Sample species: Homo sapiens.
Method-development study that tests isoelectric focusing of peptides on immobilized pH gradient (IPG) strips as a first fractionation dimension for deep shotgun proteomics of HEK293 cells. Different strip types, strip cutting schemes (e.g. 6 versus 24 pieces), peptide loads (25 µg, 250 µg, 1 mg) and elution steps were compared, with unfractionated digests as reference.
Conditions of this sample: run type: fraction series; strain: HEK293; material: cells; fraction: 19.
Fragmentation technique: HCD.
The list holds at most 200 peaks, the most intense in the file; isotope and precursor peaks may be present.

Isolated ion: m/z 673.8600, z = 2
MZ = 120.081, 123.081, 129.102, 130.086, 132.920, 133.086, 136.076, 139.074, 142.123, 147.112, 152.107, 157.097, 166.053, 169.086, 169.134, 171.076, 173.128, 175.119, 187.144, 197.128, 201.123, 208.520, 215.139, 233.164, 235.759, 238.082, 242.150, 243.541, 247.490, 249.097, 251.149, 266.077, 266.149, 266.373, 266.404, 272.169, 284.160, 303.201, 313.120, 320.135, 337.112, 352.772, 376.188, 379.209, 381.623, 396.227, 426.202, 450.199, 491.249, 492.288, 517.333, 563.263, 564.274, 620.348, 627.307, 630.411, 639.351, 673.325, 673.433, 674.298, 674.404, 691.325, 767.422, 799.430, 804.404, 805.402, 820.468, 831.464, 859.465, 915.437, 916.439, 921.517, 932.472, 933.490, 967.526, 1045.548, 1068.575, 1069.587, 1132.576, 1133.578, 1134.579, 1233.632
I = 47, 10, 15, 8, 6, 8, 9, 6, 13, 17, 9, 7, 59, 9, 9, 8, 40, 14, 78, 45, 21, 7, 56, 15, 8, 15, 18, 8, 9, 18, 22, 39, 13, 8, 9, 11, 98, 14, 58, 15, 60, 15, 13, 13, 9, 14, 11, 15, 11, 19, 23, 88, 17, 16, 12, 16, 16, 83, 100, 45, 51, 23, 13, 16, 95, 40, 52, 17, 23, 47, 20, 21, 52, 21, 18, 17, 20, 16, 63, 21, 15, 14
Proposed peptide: LTSLQLQHLFM[+15.9949] (99%)
Mods: oxidation on M11
Chemical formula: C61H99N15O17S
Precursor mass error: -0.7 ppm
Matched intensity: 53%
Source protein: CDK5 regulatory subunit-associated protein 3 (CDK5RAP3, Q96JB5)
Protein positions: 412-422
Measured neutral mass: 1345.705 Da
Order taken from the database: none
Peak identities:
imm(F)	120.081
y1	166.053
SL-CO internal	173.128
a2	187.144
b2-H2O	197.128
SL internal	201.123
b2	215.139
LQ internal	242.150
HL internal	251.149
b3-H2O	284.160
y2	313.120
LQH internal	379.209
y3	426.202
LQHL internal	492.288
y4	563.263
y5	691.325
b7-NH3	767.422
y6	804.404
y6 iso1	805.402
y7-NH3	915.437
y7-NH3 iso1	916.439
b8	921.517
y7	932.472
y8	1045.548
y9-CH4SO	1068.575
y9-CH4SO iso1	1069.587
y9	1132.576
y9 iso1	1133.578
y9 iso2	1134.579
y10	1233.632